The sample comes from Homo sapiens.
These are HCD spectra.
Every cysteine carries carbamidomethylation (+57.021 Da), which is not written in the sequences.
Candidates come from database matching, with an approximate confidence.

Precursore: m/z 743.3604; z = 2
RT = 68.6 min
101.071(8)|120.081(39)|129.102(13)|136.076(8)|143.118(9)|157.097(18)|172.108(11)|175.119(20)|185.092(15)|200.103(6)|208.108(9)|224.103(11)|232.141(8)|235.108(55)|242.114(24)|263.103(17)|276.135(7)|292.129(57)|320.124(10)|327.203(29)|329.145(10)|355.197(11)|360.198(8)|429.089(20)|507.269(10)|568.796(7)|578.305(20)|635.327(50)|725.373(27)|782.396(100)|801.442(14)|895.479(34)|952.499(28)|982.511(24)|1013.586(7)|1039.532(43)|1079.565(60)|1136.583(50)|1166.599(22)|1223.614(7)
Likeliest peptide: DFSPSGIFGAFQRG
Probability correct: 0.99
PTMs: none
Chemical formula: C68H96N18O20
Error: +1.0 ppm
Backbone bonds with an ion: 11 of 13
Source protein: ATP synthase F(0) complex subunit f, mitochondrial (ATP5MF, P56134)
Order not shown by the fragments: D1-F2, R13-G14
Ion assignments: 782.40 = y_7; 235.11 = a_2; 635.33 = y_6; 1136.58 = y_11; 1039.53 = y_10; 120.08 = imm. F; 895.48 = y_8; 952.50 = y_9; 242.11 = internal-PSG; 578.31 = y_5; 157.10 = internal-SP-CO; 263.10 = b_2; 185.09 = internal-SP; 224.10 = internal-PSG-H2O; 355.20 = internal-PSGI; 329.15 = internal-SPSG; 507.27 = y_4; 101.07 = imm. Q; 360.20 = y_3; 232.14 = y_2; 1223.61 = y_12; 568.80 = y_11(2+); 276.14 = internal-FQ